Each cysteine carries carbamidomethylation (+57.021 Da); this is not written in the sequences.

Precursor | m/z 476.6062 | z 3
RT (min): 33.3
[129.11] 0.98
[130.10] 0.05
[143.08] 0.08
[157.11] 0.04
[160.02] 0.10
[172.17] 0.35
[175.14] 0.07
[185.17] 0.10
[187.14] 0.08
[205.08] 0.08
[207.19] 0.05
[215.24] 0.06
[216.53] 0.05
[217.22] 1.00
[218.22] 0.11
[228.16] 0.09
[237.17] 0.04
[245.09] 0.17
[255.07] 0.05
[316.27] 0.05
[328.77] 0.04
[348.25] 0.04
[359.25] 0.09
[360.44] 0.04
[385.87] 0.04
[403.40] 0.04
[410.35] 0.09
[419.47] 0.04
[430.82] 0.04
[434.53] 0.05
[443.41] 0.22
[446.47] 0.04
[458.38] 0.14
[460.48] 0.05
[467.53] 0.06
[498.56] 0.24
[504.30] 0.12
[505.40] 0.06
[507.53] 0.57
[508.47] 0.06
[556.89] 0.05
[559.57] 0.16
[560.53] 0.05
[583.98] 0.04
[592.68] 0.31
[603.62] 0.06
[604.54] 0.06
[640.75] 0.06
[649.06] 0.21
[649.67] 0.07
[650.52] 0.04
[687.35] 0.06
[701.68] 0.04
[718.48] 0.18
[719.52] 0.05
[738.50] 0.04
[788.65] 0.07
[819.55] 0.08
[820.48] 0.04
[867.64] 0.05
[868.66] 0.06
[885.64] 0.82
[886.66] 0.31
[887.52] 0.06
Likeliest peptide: MLAVKPTQTVSPR
Estimated confidence: 99%
Alternatives: none
Modifications: none
Formula: C62H110N18O18S
Precursor mass error: +0.1 ppm
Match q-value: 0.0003
Observed mass: 1426.797 Da
Stretches of unproven order: S11-P12
What each peak is:
mz,ion
175.14,y1
359.25,y3
458.38,y4
559.57,y5
687.35,y6
788.65,y7
885.64,y8
443.41,y8++
507.53,y9++
556.89,y10++
592.68,y11++
649.06,y12++
245.09,b2
316.27,b3
498.56,y9-H2O++
217.22,a2
560.53,y5 isotope
886.66,y8 isotope

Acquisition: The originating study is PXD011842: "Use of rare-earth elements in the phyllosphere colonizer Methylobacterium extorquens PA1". Organism(s): Methylorubrum extorquens PA1. Sample conditions: strain: PA1; material: bacterial cells. Proteolysis: trypsin. Mass spectrometer Orbitrap Fusion, fragmentation HCD. Low-resolution MS/MS; allow 0.5 m/z on fragment masses.